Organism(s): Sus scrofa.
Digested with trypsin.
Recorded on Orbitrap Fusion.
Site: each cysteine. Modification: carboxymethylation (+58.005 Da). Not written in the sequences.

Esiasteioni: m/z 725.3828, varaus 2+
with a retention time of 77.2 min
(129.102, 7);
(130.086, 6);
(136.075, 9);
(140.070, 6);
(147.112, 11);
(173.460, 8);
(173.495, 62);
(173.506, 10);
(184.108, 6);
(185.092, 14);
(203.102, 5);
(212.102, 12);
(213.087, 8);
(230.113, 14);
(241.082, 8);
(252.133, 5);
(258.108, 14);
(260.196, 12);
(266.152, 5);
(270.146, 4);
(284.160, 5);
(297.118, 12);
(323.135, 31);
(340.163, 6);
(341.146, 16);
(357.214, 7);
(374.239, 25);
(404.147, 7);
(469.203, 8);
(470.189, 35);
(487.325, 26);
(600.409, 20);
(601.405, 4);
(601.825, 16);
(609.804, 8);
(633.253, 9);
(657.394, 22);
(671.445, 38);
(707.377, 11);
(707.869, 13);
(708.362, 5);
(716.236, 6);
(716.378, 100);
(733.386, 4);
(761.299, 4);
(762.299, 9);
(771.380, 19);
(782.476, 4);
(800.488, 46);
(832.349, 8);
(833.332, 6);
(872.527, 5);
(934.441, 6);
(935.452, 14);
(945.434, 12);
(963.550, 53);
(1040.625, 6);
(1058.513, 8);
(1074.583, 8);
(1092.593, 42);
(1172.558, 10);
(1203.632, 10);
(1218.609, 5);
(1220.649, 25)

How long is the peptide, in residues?
The peptide is 12 residues long.

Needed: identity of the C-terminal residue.
It is lysine (K).

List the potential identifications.
QTQEYEALLNIK, 99%

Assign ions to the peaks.
716.378 parent-H2O^2; 963.550 y8; 800.488 y7; 1092.593 y9; 671.445 y6; 470.189 b4-NH3; 487.325 y4; 374.239 y3; 1220.649 y10; 600.409 y5; 601.825 y10-H2O^2; 341.146 b3-NH3; 258.108 int QE; 230.113 b2; 212.102 b2-H2O; 945.434 b8-H2O; 260.196 y2; 147.112 y1; 1172.558 b10-H2O; 1203.632 y10-NH3; 136.075 imm. Y; 633.253 b5-NH3; 762.299 b6-NH3; 1074.583 y9-H2O; 832.349 b7-H2O; 469.203 b4-H2O; 213.087 b2-NH3; 1058.513 b9-H2O; 129.102 y1-H2O; 357.214 y3-NH3; 833.332 b7-NH3; 130.086 y1-NH3; 340.163 b3-H2O; 782.476 y7-H2O